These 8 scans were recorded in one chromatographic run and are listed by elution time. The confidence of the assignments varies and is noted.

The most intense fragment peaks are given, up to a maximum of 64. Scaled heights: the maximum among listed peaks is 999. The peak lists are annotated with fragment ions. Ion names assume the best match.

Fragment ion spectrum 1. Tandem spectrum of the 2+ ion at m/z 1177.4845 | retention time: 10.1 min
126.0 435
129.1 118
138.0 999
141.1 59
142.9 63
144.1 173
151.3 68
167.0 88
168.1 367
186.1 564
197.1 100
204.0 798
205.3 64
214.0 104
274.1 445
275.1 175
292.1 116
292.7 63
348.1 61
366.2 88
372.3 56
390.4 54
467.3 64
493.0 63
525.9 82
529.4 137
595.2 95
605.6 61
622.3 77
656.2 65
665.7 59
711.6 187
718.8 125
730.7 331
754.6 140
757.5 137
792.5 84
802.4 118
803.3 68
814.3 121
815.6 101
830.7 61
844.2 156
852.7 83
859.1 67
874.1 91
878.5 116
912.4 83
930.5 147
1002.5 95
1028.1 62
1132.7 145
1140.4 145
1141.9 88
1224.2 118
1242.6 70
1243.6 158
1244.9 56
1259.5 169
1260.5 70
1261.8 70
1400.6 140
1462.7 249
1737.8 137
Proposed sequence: unassigned

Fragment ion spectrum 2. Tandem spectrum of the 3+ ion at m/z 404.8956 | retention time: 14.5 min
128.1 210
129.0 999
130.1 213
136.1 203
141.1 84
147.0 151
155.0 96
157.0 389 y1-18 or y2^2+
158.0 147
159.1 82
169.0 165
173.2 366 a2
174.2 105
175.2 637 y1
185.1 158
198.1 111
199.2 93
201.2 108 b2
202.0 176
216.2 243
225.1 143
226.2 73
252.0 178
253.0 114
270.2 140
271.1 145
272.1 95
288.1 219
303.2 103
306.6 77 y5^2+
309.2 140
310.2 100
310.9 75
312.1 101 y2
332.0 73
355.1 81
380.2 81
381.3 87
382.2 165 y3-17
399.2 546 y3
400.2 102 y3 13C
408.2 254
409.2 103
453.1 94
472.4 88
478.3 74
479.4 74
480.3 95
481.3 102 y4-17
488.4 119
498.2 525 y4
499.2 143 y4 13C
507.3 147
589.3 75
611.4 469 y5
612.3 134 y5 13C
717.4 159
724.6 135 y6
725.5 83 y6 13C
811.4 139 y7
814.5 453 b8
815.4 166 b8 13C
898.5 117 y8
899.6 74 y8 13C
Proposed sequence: VTNSSIIVSHR, 98%

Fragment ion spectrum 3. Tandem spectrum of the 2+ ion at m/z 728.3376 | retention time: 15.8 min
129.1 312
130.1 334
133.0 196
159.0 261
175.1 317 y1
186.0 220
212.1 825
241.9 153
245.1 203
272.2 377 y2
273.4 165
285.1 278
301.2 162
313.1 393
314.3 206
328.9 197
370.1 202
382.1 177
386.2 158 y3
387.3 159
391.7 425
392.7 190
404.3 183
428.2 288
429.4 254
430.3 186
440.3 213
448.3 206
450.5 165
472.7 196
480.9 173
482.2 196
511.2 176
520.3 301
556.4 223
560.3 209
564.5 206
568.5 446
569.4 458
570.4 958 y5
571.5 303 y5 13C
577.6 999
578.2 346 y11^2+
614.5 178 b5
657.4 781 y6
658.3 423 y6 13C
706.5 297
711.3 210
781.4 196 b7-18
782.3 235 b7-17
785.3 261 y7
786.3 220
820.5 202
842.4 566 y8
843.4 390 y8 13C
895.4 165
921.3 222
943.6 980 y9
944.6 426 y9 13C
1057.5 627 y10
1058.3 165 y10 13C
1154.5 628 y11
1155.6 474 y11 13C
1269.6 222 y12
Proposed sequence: WDPNTGQSPSNPR, 99%

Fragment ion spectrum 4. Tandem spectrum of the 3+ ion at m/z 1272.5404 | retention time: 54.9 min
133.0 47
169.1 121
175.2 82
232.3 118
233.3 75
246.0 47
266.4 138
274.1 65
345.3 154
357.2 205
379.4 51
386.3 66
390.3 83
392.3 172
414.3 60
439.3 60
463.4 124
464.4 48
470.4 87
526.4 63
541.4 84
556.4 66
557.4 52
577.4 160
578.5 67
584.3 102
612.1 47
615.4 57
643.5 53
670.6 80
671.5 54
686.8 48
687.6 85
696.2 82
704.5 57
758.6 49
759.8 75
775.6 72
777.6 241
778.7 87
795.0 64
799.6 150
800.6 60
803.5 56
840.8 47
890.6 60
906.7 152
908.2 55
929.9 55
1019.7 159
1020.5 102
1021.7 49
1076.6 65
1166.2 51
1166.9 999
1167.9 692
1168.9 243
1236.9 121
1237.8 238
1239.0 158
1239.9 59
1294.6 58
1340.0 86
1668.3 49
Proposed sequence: unknown

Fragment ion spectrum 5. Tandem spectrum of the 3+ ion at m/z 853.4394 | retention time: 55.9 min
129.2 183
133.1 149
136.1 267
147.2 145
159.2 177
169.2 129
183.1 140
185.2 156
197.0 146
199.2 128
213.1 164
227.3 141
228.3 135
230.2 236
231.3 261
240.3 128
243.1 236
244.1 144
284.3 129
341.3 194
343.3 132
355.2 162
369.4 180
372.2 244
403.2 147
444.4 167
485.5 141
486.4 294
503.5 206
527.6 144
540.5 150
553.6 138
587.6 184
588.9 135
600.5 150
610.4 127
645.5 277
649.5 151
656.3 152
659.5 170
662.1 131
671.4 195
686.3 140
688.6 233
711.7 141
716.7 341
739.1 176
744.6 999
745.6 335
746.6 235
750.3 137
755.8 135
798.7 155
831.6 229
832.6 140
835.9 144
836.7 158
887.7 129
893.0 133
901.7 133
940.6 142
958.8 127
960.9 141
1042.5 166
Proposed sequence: no peptide assigned

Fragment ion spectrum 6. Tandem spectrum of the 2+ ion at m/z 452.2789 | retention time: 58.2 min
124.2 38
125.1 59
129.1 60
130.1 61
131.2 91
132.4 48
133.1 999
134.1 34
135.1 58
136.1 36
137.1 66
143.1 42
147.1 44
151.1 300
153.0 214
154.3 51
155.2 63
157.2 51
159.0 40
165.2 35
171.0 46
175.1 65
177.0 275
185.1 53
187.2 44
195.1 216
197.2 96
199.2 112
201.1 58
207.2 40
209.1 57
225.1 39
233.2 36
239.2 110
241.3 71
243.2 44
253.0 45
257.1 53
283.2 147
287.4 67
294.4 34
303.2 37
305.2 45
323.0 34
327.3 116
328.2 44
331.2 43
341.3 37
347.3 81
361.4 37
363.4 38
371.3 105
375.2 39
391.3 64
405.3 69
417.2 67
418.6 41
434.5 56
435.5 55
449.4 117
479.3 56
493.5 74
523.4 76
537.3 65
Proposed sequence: none found

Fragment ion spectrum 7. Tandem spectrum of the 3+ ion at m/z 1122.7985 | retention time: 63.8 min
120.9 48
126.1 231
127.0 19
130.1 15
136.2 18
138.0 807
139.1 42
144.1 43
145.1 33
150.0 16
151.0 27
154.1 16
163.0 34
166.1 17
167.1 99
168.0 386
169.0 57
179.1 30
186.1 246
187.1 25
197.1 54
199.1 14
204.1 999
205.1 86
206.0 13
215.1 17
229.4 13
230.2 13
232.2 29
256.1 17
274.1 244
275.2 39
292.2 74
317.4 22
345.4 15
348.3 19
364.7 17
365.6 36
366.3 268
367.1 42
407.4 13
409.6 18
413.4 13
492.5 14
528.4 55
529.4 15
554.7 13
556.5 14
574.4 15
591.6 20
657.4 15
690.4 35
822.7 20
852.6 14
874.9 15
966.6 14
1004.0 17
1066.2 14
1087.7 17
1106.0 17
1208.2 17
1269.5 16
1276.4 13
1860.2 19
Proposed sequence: not identified

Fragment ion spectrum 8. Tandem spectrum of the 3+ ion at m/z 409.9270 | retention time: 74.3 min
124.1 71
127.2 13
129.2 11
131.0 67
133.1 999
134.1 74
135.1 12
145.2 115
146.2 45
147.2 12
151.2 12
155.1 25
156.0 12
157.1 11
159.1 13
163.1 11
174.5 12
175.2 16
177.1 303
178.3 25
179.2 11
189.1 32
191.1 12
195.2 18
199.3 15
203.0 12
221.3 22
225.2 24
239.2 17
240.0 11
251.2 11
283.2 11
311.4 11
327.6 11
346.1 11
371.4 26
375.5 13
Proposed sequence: unidentified

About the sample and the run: Sample origin: Sus scrofa domesticus. Extracellular vesicles isolated from seminal plasma by differential ultracentrifugation and 0.22 µm filtration; lysed in 8 M urea, reduced, alkylated, trypsin-digested by FASP; C18 nano-LC with 12-step separation on Orbitrap Fusion, data-dependent MS/MS. Sample details: strain: Yorkshire; material: seminal plasma extracellular vesicles; extract: ultracentrifugation-isolated vesicles, urea lysis, FASP trypsin digest. The protein sample was treated with trypsin for digestion. Acquisition: HCD on Orbitrap Fusion. Fragments were measured at unit resolution, so match them within 0.5 m/z.